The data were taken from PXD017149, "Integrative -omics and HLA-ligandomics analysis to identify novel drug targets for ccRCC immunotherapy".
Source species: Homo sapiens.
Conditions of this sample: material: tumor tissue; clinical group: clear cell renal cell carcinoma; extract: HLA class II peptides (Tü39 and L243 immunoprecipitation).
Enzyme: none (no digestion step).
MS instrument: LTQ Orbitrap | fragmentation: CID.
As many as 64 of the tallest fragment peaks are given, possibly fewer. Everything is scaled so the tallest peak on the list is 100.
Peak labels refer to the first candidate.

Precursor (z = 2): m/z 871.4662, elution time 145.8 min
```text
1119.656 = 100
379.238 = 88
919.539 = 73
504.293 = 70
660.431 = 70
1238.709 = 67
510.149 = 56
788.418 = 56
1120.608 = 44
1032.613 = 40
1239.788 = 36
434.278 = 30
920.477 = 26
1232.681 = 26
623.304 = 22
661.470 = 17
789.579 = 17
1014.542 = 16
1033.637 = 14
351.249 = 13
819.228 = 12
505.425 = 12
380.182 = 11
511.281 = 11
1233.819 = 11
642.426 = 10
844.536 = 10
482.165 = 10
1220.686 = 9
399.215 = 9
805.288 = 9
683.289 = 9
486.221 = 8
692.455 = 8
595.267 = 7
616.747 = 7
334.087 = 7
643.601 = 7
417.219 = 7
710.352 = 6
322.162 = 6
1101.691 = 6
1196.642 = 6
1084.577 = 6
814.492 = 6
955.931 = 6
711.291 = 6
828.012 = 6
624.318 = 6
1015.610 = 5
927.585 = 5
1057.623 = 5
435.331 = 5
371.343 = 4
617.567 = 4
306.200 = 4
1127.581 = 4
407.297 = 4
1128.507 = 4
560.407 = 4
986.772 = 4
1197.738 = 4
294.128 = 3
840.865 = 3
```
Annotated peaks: 486.221 [y5-H2O] | 623.304 [b6] | 624.318 [b6 iso1] | 710.352 [b7] | 788.418 [y7] | 1014.542 [y9-H2O] | 1220.686 [b11-H2O] | 1232.681 [y11] | 1238.709 [b11]
First choice: [Gln->pyro-Glu]-QPLGMISLMKRPPGFS - 90%
Chemical formula: C79H128N20O20S2 | Bonds covered: 5 of 15 | Protein match: Kininogen-1 (KNG1, P01042) | Position in protein: 371-386 | Species: Homo sapiens | Order not shown by the fragments: Q1-M5, L8-M9, K10-R11, P12-S16